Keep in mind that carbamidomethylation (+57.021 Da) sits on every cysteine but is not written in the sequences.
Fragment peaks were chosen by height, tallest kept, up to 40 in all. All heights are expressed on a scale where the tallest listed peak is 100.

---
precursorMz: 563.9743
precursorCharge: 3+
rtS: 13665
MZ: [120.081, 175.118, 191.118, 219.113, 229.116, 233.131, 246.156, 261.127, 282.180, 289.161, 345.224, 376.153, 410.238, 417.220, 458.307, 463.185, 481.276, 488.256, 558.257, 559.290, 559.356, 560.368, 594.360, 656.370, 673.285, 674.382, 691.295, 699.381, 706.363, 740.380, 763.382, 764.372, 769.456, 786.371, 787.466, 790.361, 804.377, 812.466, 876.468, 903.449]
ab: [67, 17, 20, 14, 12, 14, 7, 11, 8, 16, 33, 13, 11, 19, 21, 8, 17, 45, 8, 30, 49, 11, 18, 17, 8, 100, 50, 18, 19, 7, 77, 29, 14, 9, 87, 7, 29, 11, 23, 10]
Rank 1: M[+15.9949]IDSLDLVIDTIVAR
Match probability: 0.99
Other contenders: none in contention
Modified residues: oxidation on M1; Chemical formula: C73H128N18O25S; Error: -0.5 ppm; Matched intensity: 53%; Measured neutral mass: 1688.901 Da; Order not fixed by the main ion series: M1-I2, L5-D6
What each peak is: 175.12 y1, 246.16 y2, 345.22 y3, 458.31 y4, 559.36 y5, 674.38 y6, 787.47 y7, 261.13 b2, 376.15 b3, 463.19 b4, 691.30 b6, 804.38 b7, 903.45 b8, 656.37 y6-18, 769.46 y7-18, 558.26 b5-18, 673.29 b6-18, 740.38 b7-64, 786.37 b7-18, 233.13 a2, 229.12 int. ID

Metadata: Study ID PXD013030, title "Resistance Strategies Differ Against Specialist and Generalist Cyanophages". Recorded for this sample: organism: Synechococcus; treatment: uninfected. Protein cleavage by trypsin. Fragment spectra were generated by HCD and measured on Q Exactive.